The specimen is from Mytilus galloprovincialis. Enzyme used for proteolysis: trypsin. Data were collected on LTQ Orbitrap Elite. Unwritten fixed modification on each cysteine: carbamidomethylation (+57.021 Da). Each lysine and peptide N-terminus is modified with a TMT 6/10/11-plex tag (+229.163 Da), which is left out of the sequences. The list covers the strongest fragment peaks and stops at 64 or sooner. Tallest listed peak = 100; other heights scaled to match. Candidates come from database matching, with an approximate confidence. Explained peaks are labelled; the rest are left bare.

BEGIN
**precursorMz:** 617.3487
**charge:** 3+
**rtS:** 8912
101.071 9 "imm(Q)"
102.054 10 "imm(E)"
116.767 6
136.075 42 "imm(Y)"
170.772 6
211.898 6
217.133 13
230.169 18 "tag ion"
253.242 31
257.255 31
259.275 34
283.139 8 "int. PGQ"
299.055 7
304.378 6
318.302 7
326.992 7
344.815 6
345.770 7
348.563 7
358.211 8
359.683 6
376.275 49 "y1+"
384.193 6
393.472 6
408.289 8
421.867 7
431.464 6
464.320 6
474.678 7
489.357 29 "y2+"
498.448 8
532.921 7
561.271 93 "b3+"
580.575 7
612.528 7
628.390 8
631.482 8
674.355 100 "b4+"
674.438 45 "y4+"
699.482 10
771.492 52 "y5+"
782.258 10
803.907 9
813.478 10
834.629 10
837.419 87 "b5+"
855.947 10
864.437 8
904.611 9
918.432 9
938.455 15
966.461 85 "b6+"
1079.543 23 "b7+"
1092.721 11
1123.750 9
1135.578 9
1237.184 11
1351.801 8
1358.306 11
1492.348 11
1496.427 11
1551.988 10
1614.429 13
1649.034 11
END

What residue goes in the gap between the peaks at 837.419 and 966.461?
Gap 129.042: glutamate (E), residue mass 129.043.

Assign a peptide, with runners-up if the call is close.
ESDLYELPGQLK
Confidence: 0.99
Next best: nothing close

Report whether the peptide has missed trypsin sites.
No, none.

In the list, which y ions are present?
y1, y2, y4 and y5.

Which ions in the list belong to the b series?
b3, b4, b5, b6 and b7.

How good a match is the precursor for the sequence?
m/z (calc) = 617.3486; error = +0.2 ppm.